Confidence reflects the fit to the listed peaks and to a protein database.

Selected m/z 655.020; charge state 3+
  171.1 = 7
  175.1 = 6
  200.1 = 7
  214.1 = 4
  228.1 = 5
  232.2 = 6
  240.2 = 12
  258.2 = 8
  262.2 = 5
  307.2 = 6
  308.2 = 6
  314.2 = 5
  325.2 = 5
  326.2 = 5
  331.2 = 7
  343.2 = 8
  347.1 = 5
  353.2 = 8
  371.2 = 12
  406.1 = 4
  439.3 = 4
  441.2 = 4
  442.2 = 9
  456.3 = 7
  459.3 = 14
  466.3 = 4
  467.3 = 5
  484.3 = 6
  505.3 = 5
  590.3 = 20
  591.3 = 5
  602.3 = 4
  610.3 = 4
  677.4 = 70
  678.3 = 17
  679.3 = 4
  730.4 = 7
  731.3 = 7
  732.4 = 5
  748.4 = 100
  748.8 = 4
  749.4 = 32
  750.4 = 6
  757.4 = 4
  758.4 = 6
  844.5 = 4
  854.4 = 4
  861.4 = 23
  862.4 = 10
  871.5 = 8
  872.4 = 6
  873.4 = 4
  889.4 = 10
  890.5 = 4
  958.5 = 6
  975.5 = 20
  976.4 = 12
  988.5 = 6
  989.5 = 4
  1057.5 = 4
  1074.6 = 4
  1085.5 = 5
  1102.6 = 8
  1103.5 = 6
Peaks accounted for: 748.4 (y7+), 677.4 (y6+), 861.4 (y8+), 975.5 (y9+), 590.3 (y5+), 678.3 (y6+ M+1), 459.3 (y4+), 240.2 (b3-H2O+), 976.4 (y9+ M+1), 371.2 (b4+), 862.4 (y8+ M+1), 889.4 (b9+), 442.2 (y4-NH3+), 871.5 (b9-H2O+), 353.2 (b4-H2O+), 258.2 (b3+), 1102.6 (b11+), 343.2 (a4+), 730.4 (y7-H2O+), 331.2 (y3+), 171.1 (b2+), 456.3 (a5+), 175.1 (y1+), 232.2 (y2+), 958.5 (y9-NH3+), 1103.5 (b11+ M+1), 988.5 (b10+), 484.3 (b5+), 591.3 (y5+ M+1), 314.2 (y3-NH3+), 890.5 (b9+ M+1), 466.3 (b5-H2O+), 1074.6 (y10+), 214.1 (y2-H2O+), 1057.5 (y10-NH3+), 989.5 (b10+ M+1), 757.4 (b8-H2O+), 610.3 (b7-H2O+)
Best hit: IGSLLGSFNVNIASMQVGR, probability 0.99
Modified residues: none; Elemental formula: C85H143N25O26S; Bond coverage: 14 of 18; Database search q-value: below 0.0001; Species: Trichodesmium erythraeum; Neutral mass: 1962.038 Da

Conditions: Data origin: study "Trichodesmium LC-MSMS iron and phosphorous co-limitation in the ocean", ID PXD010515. The sample material stems from Trichodesmium erythraeum IMS101. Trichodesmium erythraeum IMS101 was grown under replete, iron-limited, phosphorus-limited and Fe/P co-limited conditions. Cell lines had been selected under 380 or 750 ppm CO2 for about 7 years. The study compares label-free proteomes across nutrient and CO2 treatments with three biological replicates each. Recorded for this sample: strain: IMS101. Digestion enzyme: trypsin. Instrument of acquisition: Orbitrap Fusion. Fragment tolerance: 0.5 m/z.